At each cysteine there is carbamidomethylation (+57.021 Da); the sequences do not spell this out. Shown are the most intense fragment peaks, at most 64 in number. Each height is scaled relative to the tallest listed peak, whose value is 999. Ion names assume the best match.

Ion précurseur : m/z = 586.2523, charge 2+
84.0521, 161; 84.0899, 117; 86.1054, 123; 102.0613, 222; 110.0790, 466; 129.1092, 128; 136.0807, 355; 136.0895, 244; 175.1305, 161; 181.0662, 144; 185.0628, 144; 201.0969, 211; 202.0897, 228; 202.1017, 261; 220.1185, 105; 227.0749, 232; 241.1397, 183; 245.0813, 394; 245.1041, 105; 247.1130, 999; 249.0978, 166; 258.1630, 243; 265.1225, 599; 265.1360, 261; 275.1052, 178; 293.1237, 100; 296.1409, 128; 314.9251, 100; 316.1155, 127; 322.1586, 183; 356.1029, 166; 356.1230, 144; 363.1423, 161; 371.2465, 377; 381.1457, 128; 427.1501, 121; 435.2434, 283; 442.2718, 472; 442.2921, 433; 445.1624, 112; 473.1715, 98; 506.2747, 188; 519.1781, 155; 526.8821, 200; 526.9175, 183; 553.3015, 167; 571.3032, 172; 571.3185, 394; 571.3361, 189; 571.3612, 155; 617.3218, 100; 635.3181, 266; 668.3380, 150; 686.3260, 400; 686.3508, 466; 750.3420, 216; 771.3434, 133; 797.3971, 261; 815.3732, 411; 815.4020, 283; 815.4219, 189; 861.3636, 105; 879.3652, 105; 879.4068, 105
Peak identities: 322.1586: y2 +M(+15.99)R | 435.2434: y3 +I | 506.2747: y4 +A | 635.3181: y5 +E | 750.3420: y6 +D | 571.3185: y5-CH4SO | 686.3508: y6-CH4SO | 861.3636: y7-H2O | 275.1052: b2-H2O | 519.1781: b4-H2O | 265.1225: a2
Proposed sequence: EYEDEAIM(+15.99)R
Assignment confidence: highly likely
Chemical formula: C48H74N12O20S; Monoisotopic mass: 1170.4863 Da; Cleavages seen: 5 of 8; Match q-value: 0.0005; Precursor neutral mass: 1170.490 Da

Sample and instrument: Sample details: organism: Helicobacter pylori. The proteins underwent trypsin digestion.